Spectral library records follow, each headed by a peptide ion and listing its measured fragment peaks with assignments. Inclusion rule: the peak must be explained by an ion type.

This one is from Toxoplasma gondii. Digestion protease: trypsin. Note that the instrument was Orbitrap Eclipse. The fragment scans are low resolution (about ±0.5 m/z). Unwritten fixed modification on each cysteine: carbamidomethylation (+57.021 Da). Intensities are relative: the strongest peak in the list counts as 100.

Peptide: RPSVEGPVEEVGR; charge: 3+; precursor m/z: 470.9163
129.11 45 a1
175.18 64 y1
232.18 25 y2
331.21 25 y3
341.36 18 b3
393.26 26 y7 2+
440.23 16 b4
460.30 40 y4
551.40 36 b5-H2O
569.30 20 b5
589.39 74 y5
626.38 100 b6
627.35 36 b6 iso1
688.39 30 y6
822.44 16 b8
Probability: 99%

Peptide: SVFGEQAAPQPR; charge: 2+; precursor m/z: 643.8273
120.05 61 imm F
157.20 21 y1-H2O
159.11 46 a2
175.14 27 y1
187.04 38 b2
272.14 31 y2
306.19 23 a3
334.27 26 b3
497.37 100 y4
498.38 35 y4 iso1
520.36 21 b5
568.34 79 y5
569.47 28 y5 iso1
639.50 52 y6
640.50 28 y6 iso1
767.52 56 y7
768.42 20 y7 iso1
953.68 39 y9
1100.63 25 y10
Probability: 99%

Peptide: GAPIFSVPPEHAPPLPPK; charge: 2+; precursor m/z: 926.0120
129.13 10 b2
226.20 12 b3
311.34 11 a4
339.22 11 b4
341.28 35 y3
486.30 9 b5
573.27 12 b6
590.57 35 y11 2+
648.48 50 y6
649.52 13 y6 iso1
654.42 17 b7-H2O
719.39 19 y7
756.87 12 y14 2+
839.52 28 y8-NH3
1179.77 100 y11
1180.81 81 y11 iso1
1203.77 9 b12
Probability: 98%

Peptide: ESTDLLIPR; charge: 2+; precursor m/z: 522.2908
86.07 57 imm L/I
102.01 10 a1
157.14 16 y1-H2O
175.13 26 y1
189.10 17 a2
199.16 20 b2-H2O
217.03 18 b2
255.20 14 y2-NH3
272.23 84 y2
300.23 12 b3-H2O
363.96 11 y6 2+
385.26 80 y3
386.24 15 y3 iso1
415.21 46 b4-H2O
416.31 12 b4-H2O iso1
498.41 100 y4
499.39 38 y4 iso1
513.38 15 parent-H2O 2+
611.48 51 y5
612.51 26 y5 iso1
641.41 13 b6-H2O
726.52 42 y6
727.50 13 y6 iso1
827.58 28 y7
828.59 19 y7 iso1
Probability: 99%

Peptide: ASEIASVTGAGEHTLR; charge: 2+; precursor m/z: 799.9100
141.10 12 b2-H2O
159.11 11 b2
175.20 20 y1
288.13 40 b3
373.25 12 a4
383.27 11 b4-H2O
389.22 11 y3
401.32 26 b4
444.33 11 a5
454.28 14 b5-H2O
472.29 12 b5
526.39 23 y4
541.29 14 b6-H2O
599.95 16 y12 2+
640.49 11 b7-H2O
656.54 14 y13 2+ or b14 2+
712.51 26 y6
783.48 17 y7
840.56 50 y8
841.56 16 y8 iso1
941.58 100 y9
942.61 40 y9 iso1
1040.68 30 y10
1041.75 17 y10 iso1
1127.69 72 y11
1128.71 33 y11 iso1
1198.81 62 y12
1199.80 30 y12 iso1
Probability: 99%